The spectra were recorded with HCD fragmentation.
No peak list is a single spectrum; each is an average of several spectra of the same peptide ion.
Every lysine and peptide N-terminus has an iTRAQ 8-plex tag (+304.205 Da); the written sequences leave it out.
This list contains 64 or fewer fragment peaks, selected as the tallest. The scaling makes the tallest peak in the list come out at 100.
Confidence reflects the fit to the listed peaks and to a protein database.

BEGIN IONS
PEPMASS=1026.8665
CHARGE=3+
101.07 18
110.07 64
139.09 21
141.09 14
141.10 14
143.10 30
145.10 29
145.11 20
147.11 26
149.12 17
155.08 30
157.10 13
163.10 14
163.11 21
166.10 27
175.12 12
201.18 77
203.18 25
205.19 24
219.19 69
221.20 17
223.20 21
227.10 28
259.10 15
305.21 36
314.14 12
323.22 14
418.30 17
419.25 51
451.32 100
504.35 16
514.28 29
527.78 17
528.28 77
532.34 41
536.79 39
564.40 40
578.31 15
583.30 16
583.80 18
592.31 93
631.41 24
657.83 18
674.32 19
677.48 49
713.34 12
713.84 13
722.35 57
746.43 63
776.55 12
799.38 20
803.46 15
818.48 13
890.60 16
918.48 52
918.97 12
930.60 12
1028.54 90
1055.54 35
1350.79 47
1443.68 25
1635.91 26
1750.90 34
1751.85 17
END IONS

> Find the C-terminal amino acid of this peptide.
The residue is lysine (K).

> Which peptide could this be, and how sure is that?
{"NIVDGN[+0.9840]HQMEPGMPESFNVLLK": "firm, 99%"}

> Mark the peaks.
y1 (451.32), b8++ (592.31), b7++ (528.28), imm H (110.07), b4 (746.43), b10++ (722.35), b6 (918.48), b1 (419.25), y3 (677.48), y9 (1350.79), b2 (532.34), y2 (564.40), intact tag (305.21), b7 (1055.54), int PG (155.08), int EP (227.10), y12 (1635.91), b10 (1443.68), b3 (631.41), b12++ (799.38), int PESFNV (674.32), b8-H2O++ isotope (583.80), b9++ (657.83), imm Q (101.07), a2 (504.35), y5 (890.60), b8-H2O++ (583.30), b5 (803.46), b10-NH3++ (713.84), int PES (314.14), b10-H2O++ (713.34), y4 (776.55)

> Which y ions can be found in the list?
y1, y2, y3, y4, y5, y9 and y12.